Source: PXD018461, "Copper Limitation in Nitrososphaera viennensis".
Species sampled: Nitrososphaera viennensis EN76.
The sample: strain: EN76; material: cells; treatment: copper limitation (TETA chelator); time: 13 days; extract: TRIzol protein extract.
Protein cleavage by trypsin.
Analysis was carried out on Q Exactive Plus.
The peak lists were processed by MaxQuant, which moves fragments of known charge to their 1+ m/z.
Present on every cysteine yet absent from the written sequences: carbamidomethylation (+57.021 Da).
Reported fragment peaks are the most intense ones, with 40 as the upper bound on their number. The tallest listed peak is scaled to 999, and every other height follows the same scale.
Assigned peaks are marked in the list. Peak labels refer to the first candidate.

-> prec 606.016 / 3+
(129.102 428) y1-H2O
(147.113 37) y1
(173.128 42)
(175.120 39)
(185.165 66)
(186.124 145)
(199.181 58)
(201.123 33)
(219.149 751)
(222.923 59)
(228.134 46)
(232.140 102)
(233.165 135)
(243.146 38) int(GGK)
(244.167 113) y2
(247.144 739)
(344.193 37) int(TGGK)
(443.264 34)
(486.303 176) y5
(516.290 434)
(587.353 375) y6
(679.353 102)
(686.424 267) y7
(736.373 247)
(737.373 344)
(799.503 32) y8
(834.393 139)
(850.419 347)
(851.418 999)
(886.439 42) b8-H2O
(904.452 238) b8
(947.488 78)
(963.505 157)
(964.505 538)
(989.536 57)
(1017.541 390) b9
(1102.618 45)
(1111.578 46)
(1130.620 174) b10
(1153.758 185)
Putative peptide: FGVRIEDSILVTGGKPK (0.90)
Mods: none; Calculated mass: 1815.0254 Da; Intensity explained: 28%; From protein: Putative creatinase (pepQ, A0A060HJK0); Species: Nitrososphaera viennensis; Stretches of unproven order: F1-S8, G13-K15